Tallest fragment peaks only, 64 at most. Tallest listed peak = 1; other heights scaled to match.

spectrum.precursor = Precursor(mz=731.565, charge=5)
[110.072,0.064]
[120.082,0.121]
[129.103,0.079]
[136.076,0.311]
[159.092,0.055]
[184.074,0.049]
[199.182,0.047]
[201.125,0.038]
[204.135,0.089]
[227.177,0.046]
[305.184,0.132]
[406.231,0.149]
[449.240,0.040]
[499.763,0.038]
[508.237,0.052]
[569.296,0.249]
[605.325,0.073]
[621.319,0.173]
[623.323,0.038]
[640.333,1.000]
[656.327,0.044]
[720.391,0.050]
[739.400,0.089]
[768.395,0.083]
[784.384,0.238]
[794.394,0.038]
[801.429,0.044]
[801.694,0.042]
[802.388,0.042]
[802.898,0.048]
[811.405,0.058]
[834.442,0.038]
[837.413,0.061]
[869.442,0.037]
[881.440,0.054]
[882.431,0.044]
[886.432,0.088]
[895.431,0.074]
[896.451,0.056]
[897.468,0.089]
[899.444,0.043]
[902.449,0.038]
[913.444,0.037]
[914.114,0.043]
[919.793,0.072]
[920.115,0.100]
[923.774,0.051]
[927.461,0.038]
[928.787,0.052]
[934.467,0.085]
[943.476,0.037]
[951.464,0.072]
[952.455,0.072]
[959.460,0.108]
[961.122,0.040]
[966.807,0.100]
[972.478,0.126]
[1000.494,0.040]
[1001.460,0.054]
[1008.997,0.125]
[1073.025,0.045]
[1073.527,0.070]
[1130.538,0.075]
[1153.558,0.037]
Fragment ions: 204.135: y2 +GK, 305.184: y3 +T, 406.231: y4 +T, 569.296: y5 +Y, 640.333: y6 +A, 739.400: y7 +V, 1153.558: y11, 919.793: y24(3+), 508.237: b4, 621.319: b5 +L, 784.384: b6 +Y, 897.468: b7 +L, 449.240: b7(2+), 499.763: b8(2+) +T, 802.388: b13(2+), 895.431: b14(2+) +W, 959.460: b15(2+) +Q, 1008.997: b16(2+) +V, 1073.025: b17(2+) +Q, 1130.538: b18(2+) +D, 896.451: b22(3+), 934.467: b23(3+) +N, 972.478: b24(3+) +N, 129.103: y1-18, 720.391: b6-64, 886.432: b14-18(2+), 1000.494: b16-17(2+), 110.072: immonium H, 120.082: immonium F, 136.076: immonium Y, 159.092: immonium W, 1073.527: b17(2+) iso1
Proposed peptide: RM[Oxidation]GFLYLTFYGHTWQVQDKIDANNVAYTTGK
Confidence in the match: 0.99
PTMs: oxidation on M2
Chemical formula: C167H245N43O48S
Calculated monoisotopic mass: 3652.7773 Da
Protein's organism: Homo sapiens
Observed mass: 3652.789 Da
Order not shown by the fragments: R1-F4, F9-T13, K19-I20, D21-A22, G30-K31

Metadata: Source organism: Homo sapiens. Proteolysis was carried out with trypsin. The fragments were produced by HCD.